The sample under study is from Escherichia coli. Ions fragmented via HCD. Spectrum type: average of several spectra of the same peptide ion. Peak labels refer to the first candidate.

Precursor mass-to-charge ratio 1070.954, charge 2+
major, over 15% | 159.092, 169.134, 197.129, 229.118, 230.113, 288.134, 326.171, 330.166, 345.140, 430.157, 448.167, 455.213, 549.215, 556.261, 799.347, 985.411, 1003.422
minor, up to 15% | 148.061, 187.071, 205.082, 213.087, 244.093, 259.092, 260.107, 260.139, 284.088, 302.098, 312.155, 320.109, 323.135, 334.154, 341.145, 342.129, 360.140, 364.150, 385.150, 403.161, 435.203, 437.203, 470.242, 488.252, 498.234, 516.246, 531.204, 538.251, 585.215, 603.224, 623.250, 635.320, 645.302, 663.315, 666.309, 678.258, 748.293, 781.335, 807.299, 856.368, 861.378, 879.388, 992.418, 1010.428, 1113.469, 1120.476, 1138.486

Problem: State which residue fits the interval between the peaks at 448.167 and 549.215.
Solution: For a gap of 101.048, the match is threonine (T), with residue mass 101.048.

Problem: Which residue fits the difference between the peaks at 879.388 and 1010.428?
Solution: Difference 131.040, in line with methionine (M) (residue mass 131.040).

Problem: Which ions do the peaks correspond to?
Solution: 148.061 = y1, 205.082 = y2, 320.109 = y3, 448.167 = y4, 549.215 = y5, 678.258 = y6, 807.299 = y7, 1003.422 = y9, 229.118 = b2, 330.166 = b3, 516.246 = b4, 663.315 = b5, 879.388 = b7, 1010.428 = b8, 1138.486 = b9, 187.071 = y2-H2O, 302.098 = y3-H2O, 430.157 = y4-H2O, 531.204 = y5-H2O, 985.411 = y9-H2O, 1113.469 = y10-H2O, 312.155 = b3-H2O, 498.234 = b4-H2O, 645.302 = b5-H2O, 861.378 = b7-H2O, 992.418 = b8-H2O, 1120.476 = b9-H2O, 488.252 = a4, 635.320 = a5, 169.134 = internal PV-CO, 197.129 = internal PV, 230.113 = internal TQ, 244.093 = internal QD, 259.092 = internal EE, 260.107 = internal MQ, 260.139 = internal TW-CO, 288.134 = internal TW, 326.171 = internal PVE, 334.154 = internal WF, 342.129 = internal EET-H2O, 345.140 = internal TQD, 360.140 = internal EET, 364.150 = internal FSE, 385.150 = internal DTW-H2O, 403.161 = internal DTW, 435.203 = internal TWF, 455.213 = internal PVEE, 556.261 = internal PVEET, 159.092 = immonium W

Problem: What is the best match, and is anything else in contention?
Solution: LDTWFSEMQPVEETQDGE
Confidence: confident, 99%

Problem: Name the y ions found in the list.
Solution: y1, y2, y3, y4, y5, y6, y7 and y9.

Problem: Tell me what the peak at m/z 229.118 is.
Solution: That's b2 at m/z 229.118, in other words the first 2 residues (LD), charge 1+.

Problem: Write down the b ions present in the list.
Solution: b2, b3, b4, b5, b7, b8 and b9.

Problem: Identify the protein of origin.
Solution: Probable GTP-binding protein EngB (engB, P0A6P7), residues 193 to 210.